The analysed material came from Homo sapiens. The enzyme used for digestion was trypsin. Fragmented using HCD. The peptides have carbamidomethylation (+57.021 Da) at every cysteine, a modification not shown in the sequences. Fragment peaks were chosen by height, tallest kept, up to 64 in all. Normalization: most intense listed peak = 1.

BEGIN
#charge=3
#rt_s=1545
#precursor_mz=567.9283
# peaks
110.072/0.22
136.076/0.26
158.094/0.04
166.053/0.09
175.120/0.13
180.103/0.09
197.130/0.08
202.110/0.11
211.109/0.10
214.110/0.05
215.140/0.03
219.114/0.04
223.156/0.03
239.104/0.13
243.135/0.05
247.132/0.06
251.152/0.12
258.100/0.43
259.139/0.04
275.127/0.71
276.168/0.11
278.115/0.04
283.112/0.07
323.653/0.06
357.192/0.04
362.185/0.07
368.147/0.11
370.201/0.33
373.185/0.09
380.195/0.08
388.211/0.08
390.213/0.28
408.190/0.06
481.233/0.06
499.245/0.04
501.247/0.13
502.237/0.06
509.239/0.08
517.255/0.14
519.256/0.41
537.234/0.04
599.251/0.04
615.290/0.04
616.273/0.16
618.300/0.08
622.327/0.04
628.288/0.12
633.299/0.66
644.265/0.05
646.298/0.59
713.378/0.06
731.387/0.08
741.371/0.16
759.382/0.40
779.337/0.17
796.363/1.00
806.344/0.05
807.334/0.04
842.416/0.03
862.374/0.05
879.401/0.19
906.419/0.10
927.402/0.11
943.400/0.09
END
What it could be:
#1 HHLEEIM(ox)YNENTR | 99%
Modified residues: oxidation on M7 | Chemical formula: C71H108N22O25S | Mass error: +3.2 ppm | Bonds covered: 11 of 12 | From protein: GATOR1 complex protein NPRL3 (NPRL3, Q12980) | Protein positions: 524-536 | Protein's organism: Homo sapiens | Measured neutral mass: 1700.763 Da | Residues the ladder does not order: none
Explained peaks: {"110.072": "imm. H", "136.076": "imm. Y", "158.094": "y1-NH3", "175.120": "y1", "215.140": "internal-LE-CO", "223.156": "internal-HL-CO", "243.135": "internal-LE", "247.132": "a2", "251.152": "internal-HL", "259.139": "y2-NH3", "275.127": "b2", "276.168": "y2", "278.115": "internal-YN", "323.653": "b5^2", "370.201": "b3-H2O", "373.185": "y3-NH3", "380.195": "b6^2", "388.211": "b3", "390.213": "y3", "499.245": "b4-H2O", "501.247": "y4-H2O", "509.239": "internal-HLEE", "517.255": "b4", "519.256": "y4", "615.290": "y5-H2O", "616.273": "y5-NH3", "618.300": "a5", "628.288": "b5-H2O", "633.299": "y5", "646.298": "b5", "731.387": "a6", "741.371": "b6-H2O", "759.382": "b6", "779.337": "y6-NH3", "796.363": "y6", "842.416": "b7-CH4SO", "879.401": "y7-CH4SO", "906.419": "b7", "943.400": "y7"}